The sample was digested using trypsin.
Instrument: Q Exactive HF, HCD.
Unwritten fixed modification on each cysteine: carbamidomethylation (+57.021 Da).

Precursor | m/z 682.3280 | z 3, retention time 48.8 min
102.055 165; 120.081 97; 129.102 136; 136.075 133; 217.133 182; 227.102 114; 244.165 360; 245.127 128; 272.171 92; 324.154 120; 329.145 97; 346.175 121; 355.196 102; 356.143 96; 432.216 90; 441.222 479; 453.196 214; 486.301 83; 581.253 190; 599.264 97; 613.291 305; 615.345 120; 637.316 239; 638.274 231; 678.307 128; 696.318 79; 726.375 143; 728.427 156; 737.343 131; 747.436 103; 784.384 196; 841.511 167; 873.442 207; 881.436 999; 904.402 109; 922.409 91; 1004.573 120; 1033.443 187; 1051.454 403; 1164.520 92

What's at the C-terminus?
K (lysine).

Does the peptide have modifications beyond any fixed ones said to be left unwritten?
No modification to report.

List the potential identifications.
1. EDKPEPPEEIPFTYEPK (99%)

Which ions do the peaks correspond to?
  244.165 y2
  637.316 y5
  784.384 y6
  881.436 y7
  441.222 y7 2+
  599.264 b5
  696.318 b6
  922.409 b8
  1051.454 b9
  129.102 y1-H2O
  355.196 y3-H2O
  432.216 y7-H2O 2+
  356.143 b3-NH3
  453.196 b4-NH3
  227.102 b4-NH3 2+
  581.253 b5-H2O
  678.307 b6-H2O
  904.402 b8-H2O
  1033.443 b9-H2O
  102.055 a1
  217.133 internal-PF-CO
  245.127 internal-PF
  324.154 internal-PEP
  346.175 internal-PFT
  120.081 immonium F
  136.075 immonium Y

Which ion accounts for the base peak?
Peak m/z 881.436 -> y7: the last 7 residues (PFTYEPK), charge 1+.

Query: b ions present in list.
b5, b6, b8 and b9.

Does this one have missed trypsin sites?
Count: 0.

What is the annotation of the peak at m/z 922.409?
m/z: 922.409 | Ion: b8 | Description: the first 8 residues (EDKPEPPE), charge 1+